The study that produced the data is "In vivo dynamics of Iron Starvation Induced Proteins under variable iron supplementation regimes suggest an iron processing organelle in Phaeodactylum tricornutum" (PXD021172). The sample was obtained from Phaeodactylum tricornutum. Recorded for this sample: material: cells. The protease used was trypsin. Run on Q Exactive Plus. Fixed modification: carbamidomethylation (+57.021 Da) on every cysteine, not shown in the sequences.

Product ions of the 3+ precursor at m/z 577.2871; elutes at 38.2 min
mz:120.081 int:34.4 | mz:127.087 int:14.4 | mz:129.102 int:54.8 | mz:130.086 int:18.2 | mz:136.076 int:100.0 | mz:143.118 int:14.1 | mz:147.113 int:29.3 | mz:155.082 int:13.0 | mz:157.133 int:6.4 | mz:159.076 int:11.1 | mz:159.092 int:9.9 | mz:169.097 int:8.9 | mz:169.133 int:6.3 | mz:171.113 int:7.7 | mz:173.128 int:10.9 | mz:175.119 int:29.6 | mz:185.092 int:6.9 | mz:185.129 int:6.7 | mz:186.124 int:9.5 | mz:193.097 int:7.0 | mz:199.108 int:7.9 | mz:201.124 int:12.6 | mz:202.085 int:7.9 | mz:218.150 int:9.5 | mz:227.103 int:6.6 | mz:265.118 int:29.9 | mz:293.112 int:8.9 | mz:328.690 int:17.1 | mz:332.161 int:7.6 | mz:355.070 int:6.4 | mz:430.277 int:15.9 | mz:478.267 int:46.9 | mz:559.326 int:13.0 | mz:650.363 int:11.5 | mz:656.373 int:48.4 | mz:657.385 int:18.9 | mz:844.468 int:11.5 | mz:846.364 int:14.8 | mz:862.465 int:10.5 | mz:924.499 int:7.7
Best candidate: NMKLDEDVEPEAIAR
Match confidence: 90%
Also possible: none
PTMs: none
Elemental formula: C72H120N20O27S
Calculated monoisotopic mass: 1728.8352 Da
Precursor mass error: +2.4 ppm
Intensity explained: 19%
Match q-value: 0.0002
Species: Phaeodactylum tricornutum
Observed mass: 1728.839 Da
Order taken from the database: N1-D7, V8-E9, A12-A14
Peak identities:
y_1 175.119
y_6(2+) 328.690
y_4 430.277
y_5 559.326
y_6 656.373
b_7 846.364